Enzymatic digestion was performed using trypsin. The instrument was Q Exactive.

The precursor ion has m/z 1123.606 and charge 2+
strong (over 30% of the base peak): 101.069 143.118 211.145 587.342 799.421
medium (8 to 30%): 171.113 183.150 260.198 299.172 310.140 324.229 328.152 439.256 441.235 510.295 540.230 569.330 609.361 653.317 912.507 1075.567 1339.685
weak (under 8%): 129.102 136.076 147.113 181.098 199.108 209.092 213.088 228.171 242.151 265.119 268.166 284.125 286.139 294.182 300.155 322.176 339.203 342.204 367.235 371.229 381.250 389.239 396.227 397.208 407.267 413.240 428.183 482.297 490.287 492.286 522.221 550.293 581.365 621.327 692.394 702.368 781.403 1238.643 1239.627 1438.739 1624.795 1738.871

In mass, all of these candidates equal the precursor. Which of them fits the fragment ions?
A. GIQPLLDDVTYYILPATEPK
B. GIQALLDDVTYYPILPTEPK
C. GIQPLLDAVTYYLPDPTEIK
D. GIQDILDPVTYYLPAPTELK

C
Series b and y, matched ions: 5 for A, 3 for B, 16 for C and 7 for D.

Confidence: near certain
Assignments:
* 587.342 = y5+
* 799.421 = y7+
* 211.145 = int. PL
* 143.118 = a2+
* 439.256 = int. PLLD
* 1339.685 = y11+
* 183.150 = int. PL-CO
* 328.152 = int. PTE
* 912.507 = y8+
* 171.113 = b2+
* 1075.567 = y9+
* 540.230 = int. PDPTE
* 441.235 = int. PTEI
* 299.172 = b3+
* 653.317 = int. PDPTEI
* 324.229 = int. PLL
* 510.295 = int. PLLDA
* 569.330 = y5-H2O+
* 260.198 = y2+
* 310.140 = int. PDP
* 609.361 = int. PLLDAV
* 1624.795 = y14+
* 1438.739 = y12+
* 213.088 = int. PD
* 371.229 = y3-H2O+
* 181.098 = int. PT-H2O
* 1238.643 = y10+
* 339.203 = int. IQP
* 413.240 = int. LLDA
* 396.227 = b4+
* 265.119 = int. TY
* 428.183 = int. TYY
* 136.076 = imm. Y
* 781.403 = y7-H2O+
* 147.113 = y1+
* 389.239 = y3+
* 702.368 = y6+
* 199.108 = int. PT
* 490.287 = y4+
* 342.204 = int. LLD
* 300.155 = int. LDA
* 129.102 = y1-H2O+
* 242.151 = int. IQ
* 492.286 = b5-NH3+
* 286.139 = int. DAV